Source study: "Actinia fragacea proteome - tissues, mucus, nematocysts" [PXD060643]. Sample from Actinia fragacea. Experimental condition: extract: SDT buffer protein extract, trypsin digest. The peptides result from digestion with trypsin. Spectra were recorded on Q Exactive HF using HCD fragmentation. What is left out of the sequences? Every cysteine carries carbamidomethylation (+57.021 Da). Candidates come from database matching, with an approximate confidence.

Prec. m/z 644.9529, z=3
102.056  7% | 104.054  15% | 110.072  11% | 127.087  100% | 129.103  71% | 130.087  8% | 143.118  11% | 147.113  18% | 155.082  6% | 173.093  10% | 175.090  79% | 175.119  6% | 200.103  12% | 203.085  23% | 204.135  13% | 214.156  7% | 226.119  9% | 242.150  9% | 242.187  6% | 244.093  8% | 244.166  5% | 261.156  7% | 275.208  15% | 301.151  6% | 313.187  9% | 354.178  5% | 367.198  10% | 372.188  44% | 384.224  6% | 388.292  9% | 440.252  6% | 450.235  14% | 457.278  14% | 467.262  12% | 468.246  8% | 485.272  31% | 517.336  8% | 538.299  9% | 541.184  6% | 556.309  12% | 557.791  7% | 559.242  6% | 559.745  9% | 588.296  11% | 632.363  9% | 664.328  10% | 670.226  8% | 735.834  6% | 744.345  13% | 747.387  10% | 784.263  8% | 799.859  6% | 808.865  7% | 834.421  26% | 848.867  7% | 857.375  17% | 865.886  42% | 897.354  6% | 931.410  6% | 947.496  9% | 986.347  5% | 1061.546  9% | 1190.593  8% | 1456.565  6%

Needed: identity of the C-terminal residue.
Lysine, written K.

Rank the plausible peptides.
- AMNECHENLSDDELKK (0.99)

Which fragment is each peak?
102.056 -> immonium E | 104.054 -> immonium M | 110.072 -> immonium H | 129.103 -> y1-H2O+ | 130.087 -> y1-NH3+ | 147.113 -> y1+ | 175.090 -> a2+ | 203.085 -> b2+ | 242.187 -> int. LK | 244.093 -> int. NE | 275.208 -> y2+ | 388.292 -> y3+ | 517.336 -> y4+ | 541.184 -> int. NECH | 632.363 -> y5+ | 664.328 -> y11++ | 735.834 -> y12-NH3++ | 744.345 -> y12++ | 747.387 -> y6+ | 799.859 -> y13-H2O++ | 808.865 -> y13++ | 834.421 -> y7+ | 857.375 -> y14-NH3++ | 865.886 -> y14++ | 931.410 -> y15++ | 986.347 -> b8+ | 1061.546 -> y9+ | 1190.593 -> y10+

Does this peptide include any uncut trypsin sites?
Missed cleavages: 1; C-terminal to K15.

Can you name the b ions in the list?
b2 and b8.

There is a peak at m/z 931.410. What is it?
Identity of m/z 931.410: y15++ - the last 15 residues (MNECHENLSDDELKK), charge 2+.

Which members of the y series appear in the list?
y1, y2, y3, y4, y5, y6, y7, y9, y10, y11, y12, y13, y14 and y15.